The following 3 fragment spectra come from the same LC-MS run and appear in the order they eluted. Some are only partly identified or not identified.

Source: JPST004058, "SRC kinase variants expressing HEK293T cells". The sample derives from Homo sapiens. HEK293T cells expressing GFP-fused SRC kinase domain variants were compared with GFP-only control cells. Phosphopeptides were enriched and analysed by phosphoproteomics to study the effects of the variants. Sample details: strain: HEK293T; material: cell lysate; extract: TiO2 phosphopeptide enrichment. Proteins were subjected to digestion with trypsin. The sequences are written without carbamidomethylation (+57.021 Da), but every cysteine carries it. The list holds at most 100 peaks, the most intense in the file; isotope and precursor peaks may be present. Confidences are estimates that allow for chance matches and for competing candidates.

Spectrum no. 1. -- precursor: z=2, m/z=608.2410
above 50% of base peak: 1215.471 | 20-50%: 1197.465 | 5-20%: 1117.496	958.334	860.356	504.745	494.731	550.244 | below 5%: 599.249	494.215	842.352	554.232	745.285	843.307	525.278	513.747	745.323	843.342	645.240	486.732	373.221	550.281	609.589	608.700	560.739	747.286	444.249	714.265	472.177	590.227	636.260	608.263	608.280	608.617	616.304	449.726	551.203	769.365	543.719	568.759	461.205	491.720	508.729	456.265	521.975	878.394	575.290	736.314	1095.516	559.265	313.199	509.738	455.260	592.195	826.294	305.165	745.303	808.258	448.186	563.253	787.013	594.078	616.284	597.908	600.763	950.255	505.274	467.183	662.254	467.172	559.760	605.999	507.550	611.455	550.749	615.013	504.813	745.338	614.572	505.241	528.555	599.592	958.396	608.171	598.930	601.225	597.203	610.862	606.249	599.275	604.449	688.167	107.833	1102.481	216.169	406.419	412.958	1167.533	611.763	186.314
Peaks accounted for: 373.221 = y3 | 494.731 = y8-98(2+) | 543.719 = y8(2+) | 554.232 = y4 | 616.284 = y5-98 | 714.265 = y5 | 745.285 = b6-98 | 745.323 = y6-98 | 843.307 = y6 | 860.356 = y7-98 | 958.334 = y7 | 1215.471 = precursor
Peptide: EKDECT[+79.9663]PTR (0.99)
Molecular formula: C44H75N14O22PS; Intensity explained: 46%

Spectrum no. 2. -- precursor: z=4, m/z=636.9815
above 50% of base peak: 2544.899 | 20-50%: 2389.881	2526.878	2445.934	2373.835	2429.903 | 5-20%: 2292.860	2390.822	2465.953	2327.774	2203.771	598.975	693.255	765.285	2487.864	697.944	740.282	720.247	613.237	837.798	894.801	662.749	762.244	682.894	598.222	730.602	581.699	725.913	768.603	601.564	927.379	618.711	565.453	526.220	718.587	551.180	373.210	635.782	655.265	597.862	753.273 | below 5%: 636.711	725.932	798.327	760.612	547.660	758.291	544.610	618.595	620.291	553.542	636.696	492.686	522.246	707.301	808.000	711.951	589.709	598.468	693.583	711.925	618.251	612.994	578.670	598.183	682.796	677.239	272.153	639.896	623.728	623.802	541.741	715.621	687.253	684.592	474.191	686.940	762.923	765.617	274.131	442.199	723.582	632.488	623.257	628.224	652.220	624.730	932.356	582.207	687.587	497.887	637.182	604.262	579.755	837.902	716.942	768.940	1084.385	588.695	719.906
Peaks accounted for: 373.210 = y3 | 632.488 = precursor-18(4+) | 639.896 = y15(3+) | 662.749 = y11-98(2+) | 682.894 = y16(3+) | 725.913 = y17(3+) | 740.282 = b7-17 | 768.603 = y18(3+) | 768.940 = y18(3+)+i | 894.801 = y14(2+) | 2203.771 = b19-98 | 2292.860 = y19-98 | 2373.835 = y19-17 | 2389.881 = y20-98 | 2390.822 = y19 | 2487.864 = y20 | 2544.899 = precursor
Peptide: GPSQEEEDNHS[+79.9663]DEEDRAS[+79.9663]EPK (0.90) or GPS[+79.9663]QEEEDNHSDEEDRAS[+79.9663]EPK (0.05)
Molecular formula: C93H143N29O51P2; Intensity explained: 35%

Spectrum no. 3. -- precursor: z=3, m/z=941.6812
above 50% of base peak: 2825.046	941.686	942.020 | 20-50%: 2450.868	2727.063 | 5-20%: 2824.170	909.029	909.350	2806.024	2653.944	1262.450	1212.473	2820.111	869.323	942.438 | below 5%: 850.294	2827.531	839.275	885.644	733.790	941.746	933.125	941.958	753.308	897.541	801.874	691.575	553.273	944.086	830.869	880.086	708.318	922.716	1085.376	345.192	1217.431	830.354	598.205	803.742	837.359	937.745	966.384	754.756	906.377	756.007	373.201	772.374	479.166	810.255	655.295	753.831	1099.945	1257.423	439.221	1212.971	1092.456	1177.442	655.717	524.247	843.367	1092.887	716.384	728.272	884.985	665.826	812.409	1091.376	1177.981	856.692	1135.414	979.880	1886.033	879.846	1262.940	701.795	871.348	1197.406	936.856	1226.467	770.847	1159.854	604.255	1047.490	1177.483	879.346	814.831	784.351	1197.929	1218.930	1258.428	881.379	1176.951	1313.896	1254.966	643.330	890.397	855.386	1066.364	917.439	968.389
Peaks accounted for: 439.221 = y3 | 598.205 = y9(2+) | 643.330 = b7 | 655.295 = y5 | 655.717 = y10(2+) | 708.318 = b14-98(2+) | 753.308 = y6-17 | 754.756 = y12-98(2+) | 803.742 = y12(2+) | 814.831 = b15(2+) | 830.354 = b16-98(2+) | 879.346 = b16(2+) | 879.846 = b16(2+)+i | 884.985 = y22(3+) | 909.029 = precursor-98(3+) | 936.856 = b17(2+) | 941.686 = precursor(3+) | 942.020 = precursor(3+)+i | 968.389 = y8-98 | 1066.364 = y8 | 1135.414 = b20(2+) | 1176.951 = y20-98(2+) | 1197.406 = y19(2+) | 1212.473 = y10-98 | 1217.431 = y20-17(2+) | 1257.423 = b22(2+) | 2450.868 = y20
Peptide: GLMAGGRPEGQYS[+79.9663]EDEDT[+79.9663]DTDEYK (0.45) or GLMAGGRPEGQYS[+79.9663]EDEDTDT[+79.9663]DEYK (0.25) or GLMAGGRPEGQY[+79.9663]SEDEDT[+79.9663]DTDEYK (0.15) or GLMAGGRPEGQYS[+79.9663]EDEDTDTDEY[+79.9663]K (0.05)